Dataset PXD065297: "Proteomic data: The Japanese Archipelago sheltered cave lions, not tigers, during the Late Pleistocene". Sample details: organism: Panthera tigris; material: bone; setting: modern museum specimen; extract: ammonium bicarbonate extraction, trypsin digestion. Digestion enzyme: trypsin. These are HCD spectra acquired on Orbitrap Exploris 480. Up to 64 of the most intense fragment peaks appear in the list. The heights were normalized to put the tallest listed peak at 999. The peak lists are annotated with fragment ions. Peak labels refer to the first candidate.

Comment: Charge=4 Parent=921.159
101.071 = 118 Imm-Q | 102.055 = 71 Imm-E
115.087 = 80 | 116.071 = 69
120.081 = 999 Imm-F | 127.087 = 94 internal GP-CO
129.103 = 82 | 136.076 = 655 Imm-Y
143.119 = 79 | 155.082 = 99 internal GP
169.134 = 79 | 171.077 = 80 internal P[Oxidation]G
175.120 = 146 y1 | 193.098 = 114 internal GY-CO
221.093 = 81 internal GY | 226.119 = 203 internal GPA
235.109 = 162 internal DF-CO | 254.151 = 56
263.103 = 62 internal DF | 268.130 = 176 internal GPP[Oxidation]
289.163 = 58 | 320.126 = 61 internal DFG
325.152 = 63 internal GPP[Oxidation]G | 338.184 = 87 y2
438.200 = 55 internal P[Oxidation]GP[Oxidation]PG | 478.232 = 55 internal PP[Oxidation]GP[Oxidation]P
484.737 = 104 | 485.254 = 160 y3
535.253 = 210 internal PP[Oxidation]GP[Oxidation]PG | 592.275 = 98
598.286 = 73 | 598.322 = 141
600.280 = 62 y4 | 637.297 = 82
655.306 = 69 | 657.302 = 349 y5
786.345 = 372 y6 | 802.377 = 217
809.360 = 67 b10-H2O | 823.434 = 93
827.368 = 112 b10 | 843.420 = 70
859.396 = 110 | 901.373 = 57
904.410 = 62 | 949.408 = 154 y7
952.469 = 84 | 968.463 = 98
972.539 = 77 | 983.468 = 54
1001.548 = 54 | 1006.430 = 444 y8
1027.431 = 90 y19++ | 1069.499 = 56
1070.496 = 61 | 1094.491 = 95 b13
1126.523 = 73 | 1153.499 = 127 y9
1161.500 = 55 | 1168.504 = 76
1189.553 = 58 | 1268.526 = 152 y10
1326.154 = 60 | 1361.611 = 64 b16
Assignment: GSQGSQGPAGPP[Oxidation]GP[Oxidation]PGP[Oxidation]PGPP[Oxidation]GPSGGGYDFGYEGDFYR
Estimated confidence: 10%
Other candidates: GSQGSQGPAGP[Oxidation]PGP[Oxidation]PGPP[Oxidation]GPP[Oxidation]GPSGGGYDFGYEGDFYR (prob. 10%); GSQGSQGPAGP[Oxidation]PGPP[Oxidation]GP[Oxidation]PGPP[Oxidation]GPSGGGYDFGYEGDFYR (prob. 10%)
The fragments leave the site open.
Precursor neutral mass: 3680.607 Da